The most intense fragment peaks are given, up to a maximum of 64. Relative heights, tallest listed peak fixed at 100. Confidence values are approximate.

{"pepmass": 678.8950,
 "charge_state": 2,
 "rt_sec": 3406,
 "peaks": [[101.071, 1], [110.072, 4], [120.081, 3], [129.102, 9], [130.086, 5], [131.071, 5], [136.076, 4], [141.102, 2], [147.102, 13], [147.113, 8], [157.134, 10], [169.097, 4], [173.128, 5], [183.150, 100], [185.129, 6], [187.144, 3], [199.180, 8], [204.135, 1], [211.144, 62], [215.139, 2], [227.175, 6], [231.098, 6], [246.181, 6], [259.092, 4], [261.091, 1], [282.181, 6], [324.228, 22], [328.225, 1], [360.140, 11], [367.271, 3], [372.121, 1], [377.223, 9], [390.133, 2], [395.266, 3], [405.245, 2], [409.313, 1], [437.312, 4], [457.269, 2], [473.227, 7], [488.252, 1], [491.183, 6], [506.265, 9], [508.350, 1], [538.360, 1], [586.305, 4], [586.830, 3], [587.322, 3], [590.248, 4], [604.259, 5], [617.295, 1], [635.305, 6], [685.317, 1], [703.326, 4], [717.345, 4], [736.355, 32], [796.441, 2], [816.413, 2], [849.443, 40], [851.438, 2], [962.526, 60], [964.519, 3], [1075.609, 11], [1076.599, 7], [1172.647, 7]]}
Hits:
1) LAPIIITEEMVK (near certain)
Mods: none
Elemental formula: C62H109N13O18S
Precursor error: +1.5 ppm
Bonds covered: 10 of 11
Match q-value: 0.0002
Neutral mass: 1355.775 Da
Residues whose order the peaks leave open: L1-A2
Peak assignments: y1-18 129.102; y1-17 130.086; y1 147.113; a2 157.134; b2 185.129; y2 246.181; b3 282.181; int PII 324.228; int IIT 328.225; int TEE 360.140; a4 367.271; int EEM-18 372.121; y3 377.223; int EEM 390.133; b4 395.266; int PIII 437.312; int IITE 457.269; int ITEE 473.227; y4-18 488.252; int TEEM 491.183; y4 506.265; b5 508.350; int PIIIT 538.360; y10^2+ 586.830; y5-18 617.295; y5 635.305; y6 736.355; y7 849.443; y8 962.526; y9 1075.609

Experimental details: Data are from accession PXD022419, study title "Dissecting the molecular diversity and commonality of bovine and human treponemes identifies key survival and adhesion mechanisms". Conditions of this sample: organism: Treponema pedis; material: cell pellet. Proteolytic enzyme: trypsin. The instrument was Q Exactive.